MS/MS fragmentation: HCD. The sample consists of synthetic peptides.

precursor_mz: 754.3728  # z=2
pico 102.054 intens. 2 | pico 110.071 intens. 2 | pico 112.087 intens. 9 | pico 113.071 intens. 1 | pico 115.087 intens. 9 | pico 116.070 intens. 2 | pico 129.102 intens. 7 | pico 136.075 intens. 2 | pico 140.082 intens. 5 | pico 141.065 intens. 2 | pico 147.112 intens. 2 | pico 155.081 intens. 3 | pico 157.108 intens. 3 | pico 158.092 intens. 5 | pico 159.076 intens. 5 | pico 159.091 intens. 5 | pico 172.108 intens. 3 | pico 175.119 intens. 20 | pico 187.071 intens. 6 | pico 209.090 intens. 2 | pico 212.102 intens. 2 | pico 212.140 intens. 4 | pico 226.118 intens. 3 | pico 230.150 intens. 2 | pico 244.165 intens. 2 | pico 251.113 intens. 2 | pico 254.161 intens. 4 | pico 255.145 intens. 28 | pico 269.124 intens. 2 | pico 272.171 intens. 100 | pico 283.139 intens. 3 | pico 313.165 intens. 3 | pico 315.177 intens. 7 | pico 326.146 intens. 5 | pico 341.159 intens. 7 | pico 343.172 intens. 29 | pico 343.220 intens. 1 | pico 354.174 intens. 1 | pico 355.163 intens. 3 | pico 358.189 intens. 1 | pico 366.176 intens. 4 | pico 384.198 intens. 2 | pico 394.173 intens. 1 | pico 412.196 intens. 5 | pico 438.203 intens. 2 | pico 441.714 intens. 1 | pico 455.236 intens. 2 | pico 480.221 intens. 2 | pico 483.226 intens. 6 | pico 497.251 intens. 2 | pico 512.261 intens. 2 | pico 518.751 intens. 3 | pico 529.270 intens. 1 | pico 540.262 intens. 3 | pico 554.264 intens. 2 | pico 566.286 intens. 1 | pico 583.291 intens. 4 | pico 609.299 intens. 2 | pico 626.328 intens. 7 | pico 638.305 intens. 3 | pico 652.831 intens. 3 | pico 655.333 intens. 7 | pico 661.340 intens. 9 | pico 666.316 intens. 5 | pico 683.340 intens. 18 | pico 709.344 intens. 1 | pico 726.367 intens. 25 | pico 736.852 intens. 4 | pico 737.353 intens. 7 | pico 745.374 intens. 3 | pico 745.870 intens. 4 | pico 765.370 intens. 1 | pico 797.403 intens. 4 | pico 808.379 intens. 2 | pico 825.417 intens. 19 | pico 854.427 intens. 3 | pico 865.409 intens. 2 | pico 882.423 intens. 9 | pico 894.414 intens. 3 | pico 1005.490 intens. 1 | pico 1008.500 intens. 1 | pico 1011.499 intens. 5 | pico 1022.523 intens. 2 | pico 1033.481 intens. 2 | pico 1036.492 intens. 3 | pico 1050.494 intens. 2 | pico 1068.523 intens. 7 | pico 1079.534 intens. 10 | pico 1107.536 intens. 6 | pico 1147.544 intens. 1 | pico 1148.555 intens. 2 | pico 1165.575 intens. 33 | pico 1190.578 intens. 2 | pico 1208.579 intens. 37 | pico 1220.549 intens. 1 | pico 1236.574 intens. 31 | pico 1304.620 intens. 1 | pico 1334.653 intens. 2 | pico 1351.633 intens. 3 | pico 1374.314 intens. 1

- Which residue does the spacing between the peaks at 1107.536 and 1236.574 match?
  The spacing of 129.038 matches glutamate (E), whose residue mass is 129.043.

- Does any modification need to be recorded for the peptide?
  Modifications to report: none.

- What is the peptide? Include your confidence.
  GERPGWAAGPGAEPR, probability 0.99

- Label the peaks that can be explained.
  m/z 272.171: y2+
m/z 1208.579: a13+
m/z 1165.575: y12+
m/z 1236.574: b13+
m/z 343.172: b3+
m/z 255.145: y2-NH3+
m/z 175.119: y1+
m/z 825.417: y9+
m/z 683.340: y7+
m/z 1079.534: a12+
m/z 661.340: y13++
m/z 112.087: R-NH3 immonium
m/z 882.423: b9+
m/z 315.177: a3+
m/z 737.353: y8-NH3+
m/z 341.159: internal PGW
m/z 626.328: y6+
m/z 1068.523: y11+
m/z 1107.536: b12+
m/z 187.071: b2+
m/z 666.316: y7-NH3+
m/z 1011.499: y10+
m/z 412.196: internal PGWA
m/z 159.091: W immonium
m/z 158.092: y1-NH3+
m/z 326.146: b3-NH3+
m/z 159.076: a2+
m/z 745.870: precursor-NH3++
m/z 583.291: y12++
m/z 254.161: y2-H2O+
m/z 1036.492: b11+
m/z 283.139: internal AGPG
m/z 652.831: y13-NH3++
m/z 355.163: internal PGAE
m/z 226.118: internal AGP
m/z 745.374: precursor-H2O++
m/z 157.108: y1-H2O+
m/z 155.081: internal PG
m/z 854.427: a9+
m/z 518.751: b11++
m/z 554.264: b12++
m/z 480.221: b5-NH3+
m/z 102.054: E immonium
m/z 212.102: internal GPG
m/z 808.379: b8-NH3+
m/z 497.251: b5+
m/z 609.299: y6-NH3+
m/z 1148.555: y12-NH3+
m/z 441.714: b9++
m/z 1008.500: a11+
m/z 529.270: y5+